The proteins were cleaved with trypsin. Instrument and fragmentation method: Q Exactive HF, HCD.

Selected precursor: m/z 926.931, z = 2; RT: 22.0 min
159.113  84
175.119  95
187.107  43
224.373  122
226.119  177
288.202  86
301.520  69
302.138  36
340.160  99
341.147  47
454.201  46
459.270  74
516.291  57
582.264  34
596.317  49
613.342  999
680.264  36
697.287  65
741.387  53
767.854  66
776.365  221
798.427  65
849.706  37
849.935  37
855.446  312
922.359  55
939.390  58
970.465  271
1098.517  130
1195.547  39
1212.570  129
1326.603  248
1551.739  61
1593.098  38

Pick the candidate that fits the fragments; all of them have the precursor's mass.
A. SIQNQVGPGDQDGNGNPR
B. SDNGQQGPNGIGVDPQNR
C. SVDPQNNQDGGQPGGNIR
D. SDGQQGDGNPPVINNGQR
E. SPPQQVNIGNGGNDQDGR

C fits best. Counting the matched b and y ions gives 1 for A, 1 for B, 16 for C, 1 for D and 1 for E.

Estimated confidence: very high
Fragment annotation: 159.113 = a2 | 175.119 = y1 | 187.107 = b2 | 226.119 = internal-PQ | 288.202 = y2 | 302.138 = b3 | 340.160 = internal-PQN | 341.147 = internal-DPQ | 454.201 = internal-PQNN | 459.270 = y4 | 516.291 = y5 | 582.264 = internal-PQNNQ | 596.317 = y6-NH3 | 613.342 = y6 | 697.287 = internal-PQNNQD | 741.387 = y7 | 767.854 = y15-NH3++ | 776.365 = y15++ | 798.427 = y8 | 855.446 = y9 | 970.465 = y10 | 1098.517 = y11 | 1195.547 = y12-NH3 | 1212.570 = y12 | 1326.603 = y13 | 1551.739 = y15